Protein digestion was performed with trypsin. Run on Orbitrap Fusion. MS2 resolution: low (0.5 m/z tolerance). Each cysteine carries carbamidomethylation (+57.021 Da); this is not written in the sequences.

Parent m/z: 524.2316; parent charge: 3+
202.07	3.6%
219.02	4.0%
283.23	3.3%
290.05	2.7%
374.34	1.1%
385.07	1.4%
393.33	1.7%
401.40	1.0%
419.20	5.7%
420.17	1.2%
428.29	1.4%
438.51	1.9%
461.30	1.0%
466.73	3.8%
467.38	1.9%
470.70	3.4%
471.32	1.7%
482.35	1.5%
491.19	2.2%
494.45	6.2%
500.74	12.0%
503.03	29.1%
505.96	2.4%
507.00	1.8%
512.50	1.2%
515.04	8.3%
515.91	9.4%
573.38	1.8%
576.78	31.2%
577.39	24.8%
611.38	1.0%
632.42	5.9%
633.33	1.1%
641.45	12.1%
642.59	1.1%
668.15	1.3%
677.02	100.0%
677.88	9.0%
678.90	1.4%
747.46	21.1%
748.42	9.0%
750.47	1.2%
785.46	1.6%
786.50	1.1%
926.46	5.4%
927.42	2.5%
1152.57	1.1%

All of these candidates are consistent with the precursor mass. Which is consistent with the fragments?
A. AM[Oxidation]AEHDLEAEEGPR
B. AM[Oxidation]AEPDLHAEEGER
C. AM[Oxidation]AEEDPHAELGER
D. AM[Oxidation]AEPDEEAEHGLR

AM[Oxidation]AEPDEEAEHGLR (D). A count of matched b and y ions gives 8 for A, 10 for B, 9 for C and 13 for D.

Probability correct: 0.99
Identified fragments:
  219.02 b2
  290.05 b3
  419.20 b4
  420.17 b4 iso1
  470.70 y8(2+)
  500.74 y13(3+)
  515.91 b5
  576.78 y10(2+)
  632.42 y11-H2O(2+)
  641.45 y11(2+)
  677.02 y12(2+)